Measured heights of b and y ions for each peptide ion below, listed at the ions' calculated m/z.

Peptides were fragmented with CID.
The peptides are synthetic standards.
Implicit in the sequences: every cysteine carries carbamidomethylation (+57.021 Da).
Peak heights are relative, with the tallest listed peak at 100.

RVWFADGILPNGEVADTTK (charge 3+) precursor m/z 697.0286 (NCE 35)
[232.621,1] [y(4)++]
[248.160,1] [y(2)]
[256.177,1] [b(2)]
[268.140,1] [y(5)++]
[295.166,1] [b(4)++]
[317.674,1] [y(6)++]
[349.208,2] [y(3)]
[382.195,1] [y(7)++]
[388.198,1] [b(6)++]
[416.709,3] [b(7)++]
[442.256,1] [b(3)]
[464.235,9] [y(4)]
[467.727,1] [y(9)++]
[473.251,35] [b(8)++]
[516.254,100] [y(10)++]
[529.793,44] [b(9)++]
[535.272,7] [y(5)]
[572.796,39] [y(11)++]
[578.319,4] [b(10)++]
[589.325,3] [b(4)]
[629.338,1] [y(12)++]
[634.341,8] [y(6)]
[635.341,5] [b(11)++]
[657.849,3] [y(13)++]
[660.362,8] [b(5)]
[663.851,5] [b(12)++]
[728.373,5] [b(13)++]
[763.383,4] [y(7)]
[775.389,4] [b(6)]
[777.907,10] [b(14)++]
[813.425,12] [b(15)++]
[820.405,7] [y(8)]
[824.415,1] [y(16)++]
[832.410,16] [b(7)]
[870.939,4] [b(16)++]
[917.455,1] [y(17)++]
[921.463,4] [b(17)++]
[934.448,6] [y(9)]
[945.494,56] [b(8)]
[966.989,1] [y(18)++]
[971.987,2] [b(18)++]
[1031.500,87] [y(10)]
[1058.578,54] [b(9)]
[1144.584,8] [y(11)]
[1155.631,1] [b(10)]
[1257.668,1] [y(12)]
[1429.717,1] [y(14)]

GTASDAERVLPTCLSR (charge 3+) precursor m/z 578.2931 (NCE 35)
[175.119,1] [y(1)]
[230.114,1] [b(3)]
[262.151,1] [y(2)]
[268.136,1] [y(4)++]
[317.146,1] [b(4)]
[367.187,31] [y(6)++]
[375.235,2] [y(3)]
[394.680,2] [b(8)++]
[423.729,10] [y(7)++]
[432.173,2] [b(5)]
[444.215,16] [b(9)++]
[473.263,2] [y(8)++]
[500.757,84] [b(10)++]
[503.210,2] [b(6)]
[535.266,4] [y(4)]
[549.283,4] [b(11)++]
[551.313,5] [y(9)++]
[599.807,1] [b(12)++]
[632.252,1] [b(7)]
[636.313,3] [y(5)]
[651.353,5] [y(11)++]
[679.822,2] [b(13)++]
[708.867,5] [y(12)++]
[733.366,100] [y(6)]
[736.364,5] [b(14)++]
[752.383,11] [y(13)++]
[779.880,3] [b(15)++]
[787.901,18] [y(14)++]
[788.353,18] [b(8)]
[846.450,2] [y(7)]
[887.422,14] [b(9)]
[945.519,1] [y(8)]
[1000.506,12] [b(10)]
[1097.559,1] [b(11)]
[1358.637,1] [b(13)]

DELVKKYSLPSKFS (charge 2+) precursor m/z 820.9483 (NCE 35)
[245.077,9] [b(2)]
[253.118,1] [y(2)]
[358.161,24] [b(3)]
[381.213,6] [y(3)]
[383.211,1] [y(7)++]
[457.229,14] [b(4)]
[468.245,3] [y(4)]
[482.261,1] [b(8)++]
[565.298,49] [y(5)]
[585.324,4] [b(5)]
[587.329,2] [b(10)++]
[630.845,4] [b(11)++]
[642.372,12] [y(11)++]
[678.382,13] [y(6)]
[694.893,89] [b(12)++]
[698.914,28] [y(12)++]
[713.419,15] [b(6)]
[763.435,37] [y(13)++]
[765.414,23] [y(7)]
[768.427,100] [b(13)++]
[876.483,12] [b(7)]
[928.477,17] [y(8)]
[963.515,9] [b(8)]
[1056.572,29] [y(9)]
[1076.599,70] [b(9)]
[1173.651,3] [b(10)]
[1184.667,23] [y(10)]
[1260.683,4] [b(11)]
[1283.736,5] [y(11)]
[1388.778,2] [b(12)]
[1396.820,1] [y(12)]

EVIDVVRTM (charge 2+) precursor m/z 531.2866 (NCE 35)
[150.058,1] [y(1)]
[229.118,21] [b(2)]
[251.106,32] [y(2)]
[253.641,1] [y(4)++]
[303.176,1] [y(5)++]
[342.202,6] [b(3)]
[360.689,1] [y(6)++]
[406.237,1] [b(7)++]
[407.207,71] [y(3)]
[417.231,25] [y(7)++]
[456.761,25] [b(8)++]
[457.229,8] [b(4)]
[506.276,100] [y(4)]
[556.298,23] [b(5)]
[605.344,22] [y(5)]
[655.366,9] [b(6)]
[720.371,45] [y(6)]
[811.467,18] [b(7)]
[833.455,34] [y(7)]
[912.515,14] [b(8)]
[932.523,1] [y(8)]